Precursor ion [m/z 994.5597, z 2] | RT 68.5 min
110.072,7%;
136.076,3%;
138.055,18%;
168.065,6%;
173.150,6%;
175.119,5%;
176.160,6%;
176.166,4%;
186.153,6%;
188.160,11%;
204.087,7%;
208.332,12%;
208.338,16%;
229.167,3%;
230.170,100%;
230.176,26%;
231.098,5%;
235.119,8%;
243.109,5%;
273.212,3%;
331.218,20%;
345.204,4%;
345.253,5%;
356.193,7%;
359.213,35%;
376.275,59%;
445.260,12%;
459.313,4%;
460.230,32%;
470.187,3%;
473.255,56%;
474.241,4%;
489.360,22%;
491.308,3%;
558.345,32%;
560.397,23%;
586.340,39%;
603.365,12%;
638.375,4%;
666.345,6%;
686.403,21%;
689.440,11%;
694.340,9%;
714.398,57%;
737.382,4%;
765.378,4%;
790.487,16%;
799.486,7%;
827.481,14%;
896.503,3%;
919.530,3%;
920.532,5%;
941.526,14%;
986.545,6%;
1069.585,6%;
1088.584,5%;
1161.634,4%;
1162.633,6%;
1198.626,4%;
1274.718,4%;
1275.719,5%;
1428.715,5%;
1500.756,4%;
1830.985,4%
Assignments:
376.275 y1
489.360 y2
560.397 y3
689.440 y4
790.487 y5
919.530 y6
1161.634 y8
1274.718 y9
359.213 b1
473.255 b2
586.340 b3
714.398 b4
827.481 b5
941.526 b6
1069.585 b7
1198.626 b8
1428.715 b10
331.218 a1
445.260 a2
558.345 a3
686.403 a4
799.486 a5
231.098 ET internal
243.109 NQ internal
356.193 NLQ internal
230.170 tag ion
1162.633 y8 M+1
1275.719 y9 M+1
Possible identities:
#1 [TMT6plex]-ENLQLNQETEAIK[TMT6plex]: very strong, 99%
Modifications: a TMT 6/10/11-plex tag on the N-terminus and a TMT 6/10/11-plex tag on K13
Molecular formula: C80[13C]8H148N20[15N]2O29
Error: +2.9 ppm
Intensity explained: 69%
Backbone bonds with an ion: 12 of 12
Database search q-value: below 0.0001
Neutral mass: 1987.105 Da

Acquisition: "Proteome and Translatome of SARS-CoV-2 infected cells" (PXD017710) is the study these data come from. This sample is of Homo sapiens origin. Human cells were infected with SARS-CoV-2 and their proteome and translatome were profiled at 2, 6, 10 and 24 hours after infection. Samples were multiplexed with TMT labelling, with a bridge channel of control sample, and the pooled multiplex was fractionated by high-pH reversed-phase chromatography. Sample details: run type: fraction series; material: cells; fraction: 3. Protease used: trypsin. Setup: Q Exactive HF, HCD.